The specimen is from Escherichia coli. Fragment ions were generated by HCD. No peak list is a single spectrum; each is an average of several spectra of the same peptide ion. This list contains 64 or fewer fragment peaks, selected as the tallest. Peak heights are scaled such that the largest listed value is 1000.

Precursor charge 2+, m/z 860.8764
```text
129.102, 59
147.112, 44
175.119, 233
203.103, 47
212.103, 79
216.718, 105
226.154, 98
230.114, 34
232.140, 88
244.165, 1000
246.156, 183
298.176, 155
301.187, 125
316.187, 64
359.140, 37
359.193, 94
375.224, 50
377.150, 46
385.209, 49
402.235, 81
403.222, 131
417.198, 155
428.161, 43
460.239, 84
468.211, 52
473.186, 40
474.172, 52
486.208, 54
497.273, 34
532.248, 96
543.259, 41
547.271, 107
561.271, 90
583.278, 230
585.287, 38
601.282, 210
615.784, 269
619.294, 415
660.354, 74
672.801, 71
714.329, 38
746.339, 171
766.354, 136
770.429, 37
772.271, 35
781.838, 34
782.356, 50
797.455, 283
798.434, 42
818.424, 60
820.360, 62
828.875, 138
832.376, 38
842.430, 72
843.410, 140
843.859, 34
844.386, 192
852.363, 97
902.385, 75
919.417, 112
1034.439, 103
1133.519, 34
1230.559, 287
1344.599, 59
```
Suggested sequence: GTAM[Oxidation]NPVDH[Oxidation]PHGGGEGR
How sure: 0.70
Alternatives: GTAM[Oxidation]NPVDHPH[Oxidation]GGGEGR - 0.20; GTAM[Oxidation]NPVDHP[Oxidation]HGGGEGR - 0.05
The site of the modification is ambiguous.
From protein: Large ribosomal subunit protein uL2 (rplB, P60422) | Taxon: Escherichia coli
Identified fragments, taking the likeliest candidate: y12 at 1230.56 | y12²⁺ at 615.78 | y1 at 175.12 | precursor-CH4SO²⁺ at 828.88 | y8 at 766.35 | y9 at 919.42 | y10 at 1034.44 | precursor-NH3²⁺ at 852.36 | y6 at 532.25 | y2 at 232.14 | b3-H2O at 212.10 | y9-NH3 at 902.39 | y13²⁺ at 672.80 | y13 at 1344.60 | b5-NH3 at 474.17 | b4 at 377.15 | b5-H2O at 473.19 | y16²⁺ at 832.38 | b4-H2O at 359.14 | y11 at 1133.52 | b3 at 230.11 | y15²⁺ at 781.84